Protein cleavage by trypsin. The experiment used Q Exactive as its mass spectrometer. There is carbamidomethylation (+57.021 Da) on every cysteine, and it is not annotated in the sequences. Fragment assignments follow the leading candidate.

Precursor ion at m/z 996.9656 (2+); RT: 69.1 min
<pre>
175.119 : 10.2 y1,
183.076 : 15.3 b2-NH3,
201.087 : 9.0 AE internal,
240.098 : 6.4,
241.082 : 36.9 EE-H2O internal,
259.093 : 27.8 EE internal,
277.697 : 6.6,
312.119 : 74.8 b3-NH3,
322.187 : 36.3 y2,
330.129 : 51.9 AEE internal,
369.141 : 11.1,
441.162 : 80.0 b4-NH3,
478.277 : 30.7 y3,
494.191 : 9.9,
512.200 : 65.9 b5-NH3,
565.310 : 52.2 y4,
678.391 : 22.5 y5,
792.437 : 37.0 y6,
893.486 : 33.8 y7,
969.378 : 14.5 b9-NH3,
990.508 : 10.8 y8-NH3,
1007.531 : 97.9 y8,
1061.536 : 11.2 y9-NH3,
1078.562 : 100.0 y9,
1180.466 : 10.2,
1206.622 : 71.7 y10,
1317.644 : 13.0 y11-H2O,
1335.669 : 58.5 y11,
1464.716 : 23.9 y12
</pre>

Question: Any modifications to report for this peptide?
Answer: Yes, the following: formylation on K15.

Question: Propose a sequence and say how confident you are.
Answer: QAEEAEEQANTNLSK[Formyl]FR
Chance of being right: 90%
Lower-ranked matches: none

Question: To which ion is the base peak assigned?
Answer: The signal at m/z 1078.562 corresponds to y9, namely the last 9 residues (ANTNLSKFR), charge 1+.

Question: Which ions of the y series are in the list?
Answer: y1, y2, y3, y4, y5, y6, y7, y8, y9, y10, y11 and y12.

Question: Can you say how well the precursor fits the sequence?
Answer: Expected m/z 996.9665; deviation -0.9 ppm.